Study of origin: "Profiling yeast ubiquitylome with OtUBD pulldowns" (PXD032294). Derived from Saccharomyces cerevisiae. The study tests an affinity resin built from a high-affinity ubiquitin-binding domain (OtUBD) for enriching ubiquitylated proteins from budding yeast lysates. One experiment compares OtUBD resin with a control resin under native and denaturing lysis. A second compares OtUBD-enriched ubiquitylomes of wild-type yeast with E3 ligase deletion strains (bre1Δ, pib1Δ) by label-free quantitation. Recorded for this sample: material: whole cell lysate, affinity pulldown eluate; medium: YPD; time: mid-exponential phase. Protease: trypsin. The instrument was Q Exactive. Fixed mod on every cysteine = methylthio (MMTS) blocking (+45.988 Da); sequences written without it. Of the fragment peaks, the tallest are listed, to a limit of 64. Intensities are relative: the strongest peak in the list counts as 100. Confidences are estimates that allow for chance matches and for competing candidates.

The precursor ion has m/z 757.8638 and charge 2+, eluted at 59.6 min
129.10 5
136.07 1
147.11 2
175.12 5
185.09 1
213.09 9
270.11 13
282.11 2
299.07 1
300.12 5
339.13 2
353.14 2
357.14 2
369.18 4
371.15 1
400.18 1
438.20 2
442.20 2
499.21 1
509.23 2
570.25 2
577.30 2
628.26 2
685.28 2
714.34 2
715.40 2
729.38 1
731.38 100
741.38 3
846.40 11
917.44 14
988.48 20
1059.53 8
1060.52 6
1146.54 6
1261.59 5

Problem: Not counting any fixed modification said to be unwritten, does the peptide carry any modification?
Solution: Modifications to report: none.

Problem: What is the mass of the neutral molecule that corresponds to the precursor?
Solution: 1513.713 Da. Working: subtract the proton mass 1.00728 from the m/z, then multiply by 2.

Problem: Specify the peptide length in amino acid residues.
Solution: The peptide is 16 residues long.

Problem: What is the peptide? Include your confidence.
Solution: VGPDSAAADPGPAAYR [99%]

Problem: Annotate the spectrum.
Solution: 129.10 is a2, 136.07 is Imm-Y, 175.12 is y1, 185.09 is int(PD-CO), 213.09 is int(PD), 270.11 is int(GPD), 282.11 is int(PDS-H2O), 300.12 is int(PDS), 357.14 is int(GPDS), 369.18 is b4, 371.15 is int(PDSA), 438.20 is b5-H2O, 509.23 is b6-H2O, 577.30 is y5, 731.38 is y7, 846.40 is y8, 917.44 is y9, 988.48 is y10, 1059.53 is y11, 1146.54 is y12, 1261.59 is y13

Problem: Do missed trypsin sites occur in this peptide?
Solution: There are none.

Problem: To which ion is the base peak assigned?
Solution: m/z 731.38 corresponds to y7, i.e. the last 7 residues (PGPAAYR), charge 1+.

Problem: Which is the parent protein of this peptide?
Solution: 5-oxoprolinase (OXP1, P28273), residues 380 to 395.